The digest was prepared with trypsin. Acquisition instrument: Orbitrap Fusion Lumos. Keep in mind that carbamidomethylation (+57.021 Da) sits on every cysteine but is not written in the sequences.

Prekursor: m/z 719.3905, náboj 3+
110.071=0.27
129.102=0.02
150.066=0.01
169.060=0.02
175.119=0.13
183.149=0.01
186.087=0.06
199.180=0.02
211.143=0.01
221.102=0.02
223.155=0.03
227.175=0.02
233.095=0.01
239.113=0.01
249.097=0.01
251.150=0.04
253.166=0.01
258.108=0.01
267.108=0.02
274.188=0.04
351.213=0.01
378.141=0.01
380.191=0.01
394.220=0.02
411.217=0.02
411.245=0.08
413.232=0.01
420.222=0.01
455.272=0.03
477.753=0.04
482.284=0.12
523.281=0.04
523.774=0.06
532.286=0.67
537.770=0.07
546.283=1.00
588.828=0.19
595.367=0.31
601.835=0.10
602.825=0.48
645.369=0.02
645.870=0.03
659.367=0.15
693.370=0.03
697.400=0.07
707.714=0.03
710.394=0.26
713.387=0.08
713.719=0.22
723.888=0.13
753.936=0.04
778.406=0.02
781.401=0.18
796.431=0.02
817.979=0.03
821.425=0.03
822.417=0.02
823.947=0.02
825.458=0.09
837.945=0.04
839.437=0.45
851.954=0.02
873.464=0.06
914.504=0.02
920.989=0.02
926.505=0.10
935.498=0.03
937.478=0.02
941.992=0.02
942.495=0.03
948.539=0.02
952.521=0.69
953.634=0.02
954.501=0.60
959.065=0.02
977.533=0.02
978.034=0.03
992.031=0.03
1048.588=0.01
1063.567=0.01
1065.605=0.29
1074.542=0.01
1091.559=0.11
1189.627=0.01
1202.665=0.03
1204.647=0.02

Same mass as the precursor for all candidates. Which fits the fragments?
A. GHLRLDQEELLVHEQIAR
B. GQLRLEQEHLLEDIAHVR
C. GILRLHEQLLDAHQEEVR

B. The matched b and y ions number 1 for A, 29 for B and 3 for C.

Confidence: 0.99
Annotated peaks: 110.07 [imm(H)], 169.06 [b2-NH3+], 175.12 [y1+], 186.09 [b2+], 199.18 [int. LL-CO], 223.16 [int. HL-CO], 227.18 [int. LL], 239.11 [int. EH-CO], 249.10 [int. EH-H2O], 251.15 [int. HL], 258.11 [int. EQ], 267.11 [int. EH], 274.19 [y2+], 380.19 [int. EHL], 394.22 [y3-NH3+], 411.22 [y7-H2O++], 411.25 [y3+], 413.23 [b7++], 420.22 [y7++], 455.27 [b4+], 477.75 [b8++], 482.28 [y4+], 537.77 [b9-NH3++], 546.28 [b9++], 595.37 [y5+], 601.84 [y10++], 602.83 [b10++], 659.37 [b11++], 693.37 [y6-NH3+], 697.40 [b6+], 710.39 [y6+], 713.39 [precursor-H2O+++], 713.72 [precursor-NH3+++], 723.89 [b12++], 781.40 [b13++], 821.43 [y7-H2O+], 822.42 [y7-NH3+], 825.46 [b7+], 837.95 [b14++], 839.44 [y7+], 873.46 [b15++], 920.99 [y15-NH3++], 926.51 [a8+], 935.50 [y8-NH3+], 937.48 [b8-NH3+], 941.99 [b16++], 942.50 [b16++ M+1], 952.52 [y8+], 954.50 [b8+], 977.53 [y16-NH3++], 978.03 [y16-NH3++ M+1], 1063.57 [a9+], 1065.61 [y9+], 1074.54 [b9-NH3+], 1091.56 [b9+], 1202.67 [y10+], 1204.65 [b10+]